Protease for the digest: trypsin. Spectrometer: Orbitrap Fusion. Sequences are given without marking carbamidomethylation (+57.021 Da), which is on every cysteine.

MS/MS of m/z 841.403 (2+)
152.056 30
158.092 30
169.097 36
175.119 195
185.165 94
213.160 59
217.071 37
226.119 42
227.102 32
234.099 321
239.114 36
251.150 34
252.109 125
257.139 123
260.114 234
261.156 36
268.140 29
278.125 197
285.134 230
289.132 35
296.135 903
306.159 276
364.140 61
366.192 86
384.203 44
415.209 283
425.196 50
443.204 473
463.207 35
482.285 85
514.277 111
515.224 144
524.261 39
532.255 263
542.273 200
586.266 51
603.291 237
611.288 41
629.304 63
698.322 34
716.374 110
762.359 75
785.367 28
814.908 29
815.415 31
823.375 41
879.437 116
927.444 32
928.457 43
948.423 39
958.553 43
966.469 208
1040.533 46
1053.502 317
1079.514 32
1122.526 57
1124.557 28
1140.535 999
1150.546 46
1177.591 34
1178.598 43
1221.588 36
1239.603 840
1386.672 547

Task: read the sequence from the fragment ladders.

The 2+ precursor at m/z 841.403 corresponds to a neutral mass of 1680.791 Da.

y series, read from the C-terminus, beginning at water plus a proton (19.018):
y1 175.119: +156.101 = R
y2 306.159: +131.040 = M
y4 532.255: +226.096 = a gap that fits E + P (order open)
y5 603.291: +71.036 = A
y6 716.374: +113.083 = L/I
y7 879.437: +163.063 = Y
y8 966.469: +87.032 = S
y9 1053.502: +87.033 = S
y10 1140.535: +87.033 = S
y11 1239.603: +99.068 = V
y12 1386.672: +147.069 = F
Spacing between the final y ion and MH+: 295.13 = a gap, left open

b ions read from the N-terminal end; the starting point is a proton (1.007):
b ion 296.135: +295.128 = a gap, left open
b ion 443.204: +147.069 = F
b ion 542.273: +99.069 = V
b ion 629.304: +87.031 = S
b ion 1079.514: +450.210 = a gap, left open
b ion 1150.546: +71.032 = A

That gives [295.128 Da]FVSSSYLA[226.096 Da]MR; these steps do not settle the rest. Mass does not tell L from I, so L stands for either.

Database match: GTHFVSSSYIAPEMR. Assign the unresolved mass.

- GTH: calculated 295.128, observed 295.128
- PE: calculated 226.095, observed 226.096
The whole peptide comes to 1680.793 Da, against 1680.791 measured.

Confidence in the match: 99%
Matched peaks:
* 175.12 = y1
* 306.16 = y2
* 532.26 = y4
* 603.29 = y5
* 716.37 = y6
* 879.44 = y7
* 966.47 = y8
* 1053.50 = y9
* 1140.54 = y10
* 1239.60 = y11
* 1386.67 = y12
* 296.14 = b3
* 443.20 = b4
* 542.27 = b5
* 629.30 = b6
* 1079.51 = b10
* 1150.55 = b11
* 158.09 = y1-NH3
* 289.13 = y2-NH3
* 515.22 = y4-NH3
* 586.27 = y5-NH3
* 1122.53 = y10-H2O
* 1221.59 = y11-H2O
* 278.13 = b3-H2O
* 425.20 = b4-H2O
* 524.26 = b5-H2O
* 611.29 = b6-H2O
* 698.32 = b7-H2O
* 948.42 = b9-H2O
* 268.14 = a3
* 415.21 = a4
* 514.28 = a5
* 227.10 = internal-PE
* 239.11 = internal-TH
* 257.14 = internal-HF-CO
* 285.13 = internal-HF
* 384.20 = internal-HFV
Apparently also in the isolation window: APGYLHLQAMDHVAR [z=2] - b2 169.10, b3 226.12, y4 482.29, y8 927.44, y9 1040.53, y10 1177.59